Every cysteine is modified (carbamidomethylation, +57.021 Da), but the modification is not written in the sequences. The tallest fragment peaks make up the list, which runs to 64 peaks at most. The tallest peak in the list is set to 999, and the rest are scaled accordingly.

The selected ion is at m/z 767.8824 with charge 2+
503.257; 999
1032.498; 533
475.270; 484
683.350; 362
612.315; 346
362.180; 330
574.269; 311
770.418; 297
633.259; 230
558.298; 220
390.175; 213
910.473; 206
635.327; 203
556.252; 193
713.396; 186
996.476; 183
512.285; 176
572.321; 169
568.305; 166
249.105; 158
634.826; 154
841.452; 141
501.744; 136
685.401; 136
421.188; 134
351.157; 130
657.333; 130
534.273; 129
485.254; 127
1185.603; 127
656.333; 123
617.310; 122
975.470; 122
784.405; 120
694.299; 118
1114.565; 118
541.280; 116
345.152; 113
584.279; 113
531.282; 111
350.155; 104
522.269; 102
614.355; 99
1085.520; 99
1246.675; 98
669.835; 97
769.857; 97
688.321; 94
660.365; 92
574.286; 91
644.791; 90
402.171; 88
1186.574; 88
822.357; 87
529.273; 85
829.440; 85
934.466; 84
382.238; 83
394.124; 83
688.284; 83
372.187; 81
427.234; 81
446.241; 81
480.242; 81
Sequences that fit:
  ALGGGFPIGACLATTE (almost certain)
Modified residues: only the fixed ones; Molecular formula: C67H107N17O22S; Monoisotopic mass: 1533.7497 Da; Error: +0.3 ppm; Explained intensity: 35%; Backbone bonds with an ion: 8 of 15; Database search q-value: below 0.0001; Measured neutral mass: 1533.750 Da; Peptide ends: one end was not made by the enzyme; Order not fixed by the main ion series: A1-F6, P7-I8, T15-E16
Ion assignments: y2 (249.105) | y3 (350.155) | y4 (421.188) | b6-H2O (485.254) | b6 (503.257) | y5 (534.273) | int PIGACL (612.315) | a8 (685.401) | y6 (694.299) | b8 (713.396) | b9 (770.418) | y8 (822.357) | b10 (841.452) | y10 (1032.498) | b12 (1114.565) | b13 (1185.603)

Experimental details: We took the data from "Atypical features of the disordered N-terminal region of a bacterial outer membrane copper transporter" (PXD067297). The biological material was derived from Caulobacter vibrioides NA1000. Experimental condition: strain: NA1000; medium: PYE. Proteins were digested with trypsin. Data were collected on timsTOF Pro.